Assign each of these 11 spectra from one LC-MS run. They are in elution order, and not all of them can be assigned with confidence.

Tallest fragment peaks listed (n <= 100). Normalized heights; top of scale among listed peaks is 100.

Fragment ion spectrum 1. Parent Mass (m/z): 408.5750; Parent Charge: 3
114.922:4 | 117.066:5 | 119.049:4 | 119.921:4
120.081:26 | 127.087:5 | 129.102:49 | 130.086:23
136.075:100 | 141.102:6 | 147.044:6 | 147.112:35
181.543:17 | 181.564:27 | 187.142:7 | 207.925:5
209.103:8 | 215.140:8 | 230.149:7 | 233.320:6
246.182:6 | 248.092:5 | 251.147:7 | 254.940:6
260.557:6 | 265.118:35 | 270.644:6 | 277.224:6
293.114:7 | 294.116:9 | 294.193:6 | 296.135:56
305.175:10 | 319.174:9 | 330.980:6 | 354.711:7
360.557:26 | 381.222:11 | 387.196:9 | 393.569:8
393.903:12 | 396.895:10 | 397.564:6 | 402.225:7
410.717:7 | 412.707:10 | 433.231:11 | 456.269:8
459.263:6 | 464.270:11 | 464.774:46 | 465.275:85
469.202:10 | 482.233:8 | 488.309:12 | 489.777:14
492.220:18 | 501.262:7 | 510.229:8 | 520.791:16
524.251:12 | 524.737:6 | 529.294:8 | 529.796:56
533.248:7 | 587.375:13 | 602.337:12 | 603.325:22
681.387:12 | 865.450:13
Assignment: GSHGK[Carbamidomethyl]IVELVK
Match confidence: 0.20
Not ruled out: GSH[Carbamidomethyl]GKIVELVK, probability 0.15
The doubt is over which residue is modified.
Interpreted peaks under the best match: 117.066 -> a2, 129.102 -> y1-H2O, 130.086 -> y1-NH3, 147.112 -> y1, 246.182 -> y2, 294.193 -> y5++, 319.174 -> b6++, 360.557 -> y9+++, 433.231 -> b8++, 488.309 -> y4, 489.777 -> b9++, 524.251 -> b5, 587.375 -> y5, 865.450 -> b8

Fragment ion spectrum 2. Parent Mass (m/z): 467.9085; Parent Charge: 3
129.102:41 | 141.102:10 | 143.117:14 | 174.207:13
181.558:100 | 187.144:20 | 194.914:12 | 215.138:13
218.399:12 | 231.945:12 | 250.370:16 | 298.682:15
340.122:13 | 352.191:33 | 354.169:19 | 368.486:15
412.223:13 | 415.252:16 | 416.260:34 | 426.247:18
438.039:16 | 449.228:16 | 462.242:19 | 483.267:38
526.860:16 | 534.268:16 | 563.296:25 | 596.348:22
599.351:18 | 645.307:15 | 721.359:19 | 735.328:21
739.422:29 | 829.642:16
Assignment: KSNFEEALAAH[Carbamidomethyl]K
Match confidence: 0.35
Not ruled out: none
Interpreted peaks: 129.102 -> y1-H2O, 298.682 -> y5++, 412.223 -> y3, 462.242 -> parent-NH3+++, 483.267 -> y4, 596.348 -> y5, 735.328 -> b6

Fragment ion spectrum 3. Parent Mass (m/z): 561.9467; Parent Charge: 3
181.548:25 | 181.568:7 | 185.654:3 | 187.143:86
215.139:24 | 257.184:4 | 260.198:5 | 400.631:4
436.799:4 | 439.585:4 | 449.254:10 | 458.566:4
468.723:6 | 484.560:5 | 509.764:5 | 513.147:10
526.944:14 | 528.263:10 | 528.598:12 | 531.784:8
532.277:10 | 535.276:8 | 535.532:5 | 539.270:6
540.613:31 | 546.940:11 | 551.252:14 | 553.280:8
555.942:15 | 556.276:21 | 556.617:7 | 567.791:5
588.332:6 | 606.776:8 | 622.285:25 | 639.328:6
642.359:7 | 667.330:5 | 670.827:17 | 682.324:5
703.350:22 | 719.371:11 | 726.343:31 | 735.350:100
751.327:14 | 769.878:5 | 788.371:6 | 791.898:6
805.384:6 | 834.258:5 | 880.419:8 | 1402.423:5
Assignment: TIEKFEK[Carbamidomethyl]EAAEM[Oxidation]GK
Match confidence: 0.65
Not ruled out: none
Interpreted peaks: 187.143 -> a2, 215.139 -> b2, 468.723 -> y8++, 528.263 -> y13+++, 528.598 -> y13+++ iso1, 531.784 -> b8++, 540.613 -> parent-CH4SO+++, 551.252 -> y5, 555.942 -> parent-H2O+++, 556.276 -> parent-NH3+++, 606.776 -> y10++, 622.285 -> y6, 667.330 -> b11++, 670.827 -> y11++, 703.350 -> y12-CH4SO++, 726.343 -> y12-H2O++, 735.350 -> y12++, 751.327 -> y7, 791.898 -> y13++

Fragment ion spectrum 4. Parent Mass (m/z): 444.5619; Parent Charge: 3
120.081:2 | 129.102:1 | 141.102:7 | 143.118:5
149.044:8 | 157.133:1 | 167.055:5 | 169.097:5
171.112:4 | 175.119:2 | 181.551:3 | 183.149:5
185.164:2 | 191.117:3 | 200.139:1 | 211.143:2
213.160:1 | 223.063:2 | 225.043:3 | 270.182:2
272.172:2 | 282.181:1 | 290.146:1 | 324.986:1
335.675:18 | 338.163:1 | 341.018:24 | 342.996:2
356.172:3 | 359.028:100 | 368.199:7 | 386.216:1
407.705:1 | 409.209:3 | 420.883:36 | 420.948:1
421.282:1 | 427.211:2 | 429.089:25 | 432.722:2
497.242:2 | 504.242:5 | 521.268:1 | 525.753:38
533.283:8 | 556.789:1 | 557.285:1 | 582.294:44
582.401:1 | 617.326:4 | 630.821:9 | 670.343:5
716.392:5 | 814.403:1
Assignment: APLGEEFREGAR
Match confidence: 0.99
Not ruled out: none
Interpreted peaks: 120.081 -> Imm-F, 141.102 -> a2, 169.097 -> b2, 175.119 -> y1, 282.181 -> b3, 368.199 -> y6++, 420.883 -> y11+++, 432.722 -> y7++, 497.242 -> y8++, 525.753 -> y9++, 582.294 -> y10++, 630.821 -> y11++

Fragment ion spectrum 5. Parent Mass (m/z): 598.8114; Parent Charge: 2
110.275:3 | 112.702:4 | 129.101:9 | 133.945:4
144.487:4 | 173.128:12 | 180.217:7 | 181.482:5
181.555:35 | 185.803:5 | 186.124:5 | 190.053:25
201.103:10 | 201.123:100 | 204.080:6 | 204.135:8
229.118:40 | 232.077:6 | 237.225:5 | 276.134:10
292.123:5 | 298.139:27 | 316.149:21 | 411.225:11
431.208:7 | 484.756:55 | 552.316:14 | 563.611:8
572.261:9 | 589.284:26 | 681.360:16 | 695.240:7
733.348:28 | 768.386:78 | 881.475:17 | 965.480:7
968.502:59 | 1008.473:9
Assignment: DISLSEYK[Carbamidomethyl]GK
Match confidence: 0.70
Not ruled out: none
Interpreted peaks: 129.101 -> y1-H2O, 186.124 -> y2-H2O, 201.123 -> a2, 204.135 -> y2, 229.118 -> b2, 298.139 -> b3-H2O, 316.149 -> b3, 411.225 -> b4-H2O, 484.756 -> y8++, 552.316 -> y4, 681.360 -> y5, 768.386 -> y6, 881.475 -> y7, 968.502 -> y8

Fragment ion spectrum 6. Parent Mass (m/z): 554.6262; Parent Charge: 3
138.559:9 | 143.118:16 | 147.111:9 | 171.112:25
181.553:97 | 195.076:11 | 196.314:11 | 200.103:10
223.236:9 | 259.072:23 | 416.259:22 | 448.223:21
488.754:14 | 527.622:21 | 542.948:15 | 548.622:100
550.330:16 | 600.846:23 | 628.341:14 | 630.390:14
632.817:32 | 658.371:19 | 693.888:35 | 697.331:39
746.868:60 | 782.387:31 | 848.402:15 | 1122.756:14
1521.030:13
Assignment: QM[Oxidation]ADTGK[Carbamidomethyl]LNTLLQR
Match confidence: 0.35
Not ruled out: none
Interpreted peaks: 259.072 -> b2-NH3, 416.259 -> y3, 548.622 -> parent-H2O+++, 550.330 -> y9++, 600.846 -> y10++, 630.390 -> y5, 658.371 -> y11++, 693.888 -> y12++

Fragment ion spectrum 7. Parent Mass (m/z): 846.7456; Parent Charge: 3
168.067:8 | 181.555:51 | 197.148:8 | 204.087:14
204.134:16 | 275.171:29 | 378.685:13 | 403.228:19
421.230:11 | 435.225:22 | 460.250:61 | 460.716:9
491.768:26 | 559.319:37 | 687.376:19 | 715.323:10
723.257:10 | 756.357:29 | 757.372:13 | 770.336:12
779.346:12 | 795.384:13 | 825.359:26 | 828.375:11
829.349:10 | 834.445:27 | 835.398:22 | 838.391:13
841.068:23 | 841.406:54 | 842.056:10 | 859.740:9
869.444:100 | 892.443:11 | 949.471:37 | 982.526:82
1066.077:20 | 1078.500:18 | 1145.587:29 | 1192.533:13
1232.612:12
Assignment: unknown

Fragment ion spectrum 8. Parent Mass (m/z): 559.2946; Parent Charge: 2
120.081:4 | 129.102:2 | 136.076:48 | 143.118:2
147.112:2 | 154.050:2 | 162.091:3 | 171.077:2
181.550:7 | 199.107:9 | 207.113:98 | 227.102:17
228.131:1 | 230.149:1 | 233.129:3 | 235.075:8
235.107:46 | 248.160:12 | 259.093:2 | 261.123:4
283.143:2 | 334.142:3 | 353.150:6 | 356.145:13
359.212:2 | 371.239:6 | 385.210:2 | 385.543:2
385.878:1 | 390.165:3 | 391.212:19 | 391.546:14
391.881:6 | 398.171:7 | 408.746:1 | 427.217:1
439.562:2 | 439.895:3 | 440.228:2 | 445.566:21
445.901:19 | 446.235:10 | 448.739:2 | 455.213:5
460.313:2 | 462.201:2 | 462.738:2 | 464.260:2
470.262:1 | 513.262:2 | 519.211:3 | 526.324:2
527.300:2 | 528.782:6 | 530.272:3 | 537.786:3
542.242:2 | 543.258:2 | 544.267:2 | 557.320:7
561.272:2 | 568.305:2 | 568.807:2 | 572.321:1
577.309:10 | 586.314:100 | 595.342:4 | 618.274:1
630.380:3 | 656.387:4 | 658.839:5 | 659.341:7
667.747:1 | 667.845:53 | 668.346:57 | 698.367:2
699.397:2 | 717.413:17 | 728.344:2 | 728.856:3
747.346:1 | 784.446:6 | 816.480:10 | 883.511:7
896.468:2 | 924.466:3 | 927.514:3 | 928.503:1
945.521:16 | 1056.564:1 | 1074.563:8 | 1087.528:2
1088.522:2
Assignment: SM[Oxidation]VQVWPVR
Match confidence: 0.45
Not ruled out: none
Interpreted peaks: 171.077 -> b2-CH4SO, 235.075 -> b2, 334.142 -> b3, 371.239 -> y3, 462.201 -> b4, 543.258 -> b5-H2O, 557.320 -> y4, 561.272 -> b5, 656.387 -> y5, 747.346 -> b6, 784.446 -> y6, 883.511 -> y7

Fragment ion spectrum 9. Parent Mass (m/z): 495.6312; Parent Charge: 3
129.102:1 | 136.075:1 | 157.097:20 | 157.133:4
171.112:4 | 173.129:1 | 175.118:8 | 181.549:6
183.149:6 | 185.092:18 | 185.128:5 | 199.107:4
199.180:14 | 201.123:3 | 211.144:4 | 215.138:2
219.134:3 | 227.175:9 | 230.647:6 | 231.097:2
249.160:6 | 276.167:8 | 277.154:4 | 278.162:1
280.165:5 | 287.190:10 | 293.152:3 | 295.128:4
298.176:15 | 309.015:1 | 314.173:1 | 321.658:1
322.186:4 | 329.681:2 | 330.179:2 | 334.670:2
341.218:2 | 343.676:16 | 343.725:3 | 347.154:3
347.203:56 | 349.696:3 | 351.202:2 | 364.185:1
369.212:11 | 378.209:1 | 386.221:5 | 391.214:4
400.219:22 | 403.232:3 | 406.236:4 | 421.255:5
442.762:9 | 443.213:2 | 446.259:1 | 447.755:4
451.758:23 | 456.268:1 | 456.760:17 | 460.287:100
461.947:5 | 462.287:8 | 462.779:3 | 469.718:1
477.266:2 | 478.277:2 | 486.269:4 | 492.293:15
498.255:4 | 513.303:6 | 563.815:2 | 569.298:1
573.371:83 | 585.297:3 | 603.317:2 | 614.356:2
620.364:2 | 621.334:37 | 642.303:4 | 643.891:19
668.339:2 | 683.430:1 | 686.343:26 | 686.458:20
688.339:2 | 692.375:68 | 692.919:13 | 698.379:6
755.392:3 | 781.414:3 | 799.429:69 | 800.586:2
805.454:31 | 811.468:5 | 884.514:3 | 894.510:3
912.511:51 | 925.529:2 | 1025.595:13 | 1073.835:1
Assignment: TPTRTEIIILATR
Match confidence: 0.98
Not ruled out: none
Interpreted peaks: 157.133 -> int LA-CO, 171.112 -> a2, 175.118 -> y1, 185.128 -> int LA, 199.107 -> b2, 199.180 -> int II-CO, 227.175 -> int II, 230.647 -> y4++, 231.097 -> int TE, 276.167 -> y2, 287.190 -> y5++, 330.179 -> y3-NH3, 334.670 -> b6-H2O++, 343.676 -> b6++, 347.203 -> y3, 391.214 -> b7-H2O++, 400.219 -> b7++, 447.755 -> b8-H2O++, 456.760 -> b8++, 460.287 -> y4, 461.947 -> y12+++, 513.303 -> b9++, 573.371 -> y5, 585.297 -> int PTRTE, 643.891 -> y11++, 668.339 -> b6-H2O, 686.343 -> b6, 686.458 -> y6, 698.379 -> int PTRTEI, 781.414 -> b7-H2O, 799.429 -> b7, 884.514 -> a8, 894.510 -> b8-H2O, 912.511 -> b8, 1025.595 -> b9

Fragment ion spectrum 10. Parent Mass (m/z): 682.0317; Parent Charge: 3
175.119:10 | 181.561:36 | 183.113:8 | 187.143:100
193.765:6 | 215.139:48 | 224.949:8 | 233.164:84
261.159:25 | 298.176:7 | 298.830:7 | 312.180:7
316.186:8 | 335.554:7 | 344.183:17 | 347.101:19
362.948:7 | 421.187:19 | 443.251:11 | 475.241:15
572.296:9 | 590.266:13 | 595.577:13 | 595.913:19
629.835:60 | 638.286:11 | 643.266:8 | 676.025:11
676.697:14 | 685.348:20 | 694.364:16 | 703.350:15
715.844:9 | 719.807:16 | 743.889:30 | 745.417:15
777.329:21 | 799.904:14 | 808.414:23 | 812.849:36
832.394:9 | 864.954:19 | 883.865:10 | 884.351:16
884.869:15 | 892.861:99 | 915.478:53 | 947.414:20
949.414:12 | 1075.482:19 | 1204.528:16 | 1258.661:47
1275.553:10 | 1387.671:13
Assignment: TITLEVEPSDTIENVK[Carbamidomethyl]AK
Match confidence: 0.25
Not ruled out: TITLEVEPSDTIE[Carbamidomethyl]NVKAK, probability 0.10
The doubt is over which residue is modified.
Interpreted peaks under the best match: 187.143 -> a2, 215.139 -> b2, 298.176 -> b3-H2O, 316.186 -> b3, 344.183 -> int TLE, 443.251 -> int TLEV, 629.835 -> y11++, 676.025 -> parent-H2O+++, 685.348 -> y12-H2O++, 743.889 -> y13++, 745.417 -> y6, 799.904 -> y14-NH3++, 808.414 -> y14++, 864.954 -> y15++, 915.478 -> y16++, 1258.661 -> y11

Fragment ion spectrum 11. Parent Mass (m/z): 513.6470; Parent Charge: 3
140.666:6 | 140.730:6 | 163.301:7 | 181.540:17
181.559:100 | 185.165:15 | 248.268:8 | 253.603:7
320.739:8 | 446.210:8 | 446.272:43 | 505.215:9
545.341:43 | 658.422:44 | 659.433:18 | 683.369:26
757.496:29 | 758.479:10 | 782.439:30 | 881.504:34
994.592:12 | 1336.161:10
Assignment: KPTLNEVVIVSAIR
Match confidence: 0.90
Not ruled out: none
Interpreted peaks: 446.272 -> y4, 545.341 -> y5, 658.422 -> y6, 683.369 -> b6, 757.496 -> y7, 782.439 -> b7, 881.504 -> b8, 994.592 -> b9

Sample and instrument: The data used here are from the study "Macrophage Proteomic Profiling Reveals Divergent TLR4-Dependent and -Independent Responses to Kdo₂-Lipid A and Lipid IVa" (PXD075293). organism=Mus musculus. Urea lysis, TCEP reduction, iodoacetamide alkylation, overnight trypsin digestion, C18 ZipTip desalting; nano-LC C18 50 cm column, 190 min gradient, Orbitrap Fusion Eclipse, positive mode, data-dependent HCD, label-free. Conditions of this sample: strain: immortalized bone-marrow-derived macrophages (iBMDM); material: cells; genotype: AOAH knockout; treatment: Pam3CSK4 priming then transfected Kdo2-lipid A (double stimulation); time: 6 h priming then 24 h transfection. The proteins underwent trypsin digestion. Tandem mass spectra were obtained by HCD.